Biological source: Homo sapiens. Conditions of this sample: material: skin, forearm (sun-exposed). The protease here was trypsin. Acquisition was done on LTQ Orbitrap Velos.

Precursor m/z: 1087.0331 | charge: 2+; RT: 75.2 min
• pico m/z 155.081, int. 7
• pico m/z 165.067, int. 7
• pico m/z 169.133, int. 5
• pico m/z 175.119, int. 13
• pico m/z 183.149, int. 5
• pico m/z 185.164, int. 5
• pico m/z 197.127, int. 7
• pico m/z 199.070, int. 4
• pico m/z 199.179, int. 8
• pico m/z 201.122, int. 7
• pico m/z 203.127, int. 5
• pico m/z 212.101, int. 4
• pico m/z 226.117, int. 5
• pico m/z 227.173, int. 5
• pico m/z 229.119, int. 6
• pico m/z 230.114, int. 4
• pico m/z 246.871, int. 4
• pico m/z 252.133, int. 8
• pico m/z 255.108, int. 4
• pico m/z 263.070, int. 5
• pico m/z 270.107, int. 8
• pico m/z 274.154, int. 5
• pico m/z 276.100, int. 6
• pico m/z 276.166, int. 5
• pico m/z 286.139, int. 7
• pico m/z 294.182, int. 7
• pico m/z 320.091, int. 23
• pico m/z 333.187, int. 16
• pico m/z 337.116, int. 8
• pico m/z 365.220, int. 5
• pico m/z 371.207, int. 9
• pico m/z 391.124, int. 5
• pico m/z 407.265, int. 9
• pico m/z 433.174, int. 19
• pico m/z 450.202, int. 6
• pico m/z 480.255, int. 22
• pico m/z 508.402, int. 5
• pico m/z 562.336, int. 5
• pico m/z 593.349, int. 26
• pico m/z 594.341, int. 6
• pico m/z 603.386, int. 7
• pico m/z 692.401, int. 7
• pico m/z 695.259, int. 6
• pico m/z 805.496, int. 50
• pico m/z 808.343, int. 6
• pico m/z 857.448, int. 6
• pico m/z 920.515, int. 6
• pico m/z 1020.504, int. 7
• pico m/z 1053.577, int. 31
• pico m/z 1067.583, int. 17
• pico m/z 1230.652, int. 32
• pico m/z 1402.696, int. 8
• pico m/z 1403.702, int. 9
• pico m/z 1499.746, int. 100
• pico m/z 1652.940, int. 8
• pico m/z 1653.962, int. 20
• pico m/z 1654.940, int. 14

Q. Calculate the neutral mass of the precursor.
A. Result 2172.052 Da; calc: (m/z − 1.00728) × 2.

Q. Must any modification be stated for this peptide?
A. Yes, modified as follows: oxidation on M5.

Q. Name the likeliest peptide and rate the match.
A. ILGDM(+15.99)QPGDYFDLVLFGTR [secure, 99%]

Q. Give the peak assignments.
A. y1 175.119; y2 276.166; y3 333.187; y4 480.255; y5 593.349; y6 692.401; y7 805.496; y8 920.515; y9 1067.583; y10 1230.652; y12 1402.696; y13 1499.746; b2 227.173; a2 199.179; internal-PG 155.081; internal-DL-CO 201.122; internal-QP 226.117; internal-DL 229.119; internal-DM(+15.99) 263.070; internal-PGD 270.107; internal-M(+15.99)Q 276.100; internal-LGD 286.139; internal-GDM(+15.99) 320.091; internal-DM(+15.99)Q 391.124; internal-LGDM(+15.99) 433.174; y12 13C 1403.702

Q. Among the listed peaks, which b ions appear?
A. b2.

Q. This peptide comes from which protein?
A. Inter-alpha-trypsin inhibitor heavy chain H1 (ITIH1, P19827), residues 318 to 336.

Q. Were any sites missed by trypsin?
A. None.

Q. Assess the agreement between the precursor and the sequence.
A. Calculated m/z: 1087.0353; error: -2.1 ppm.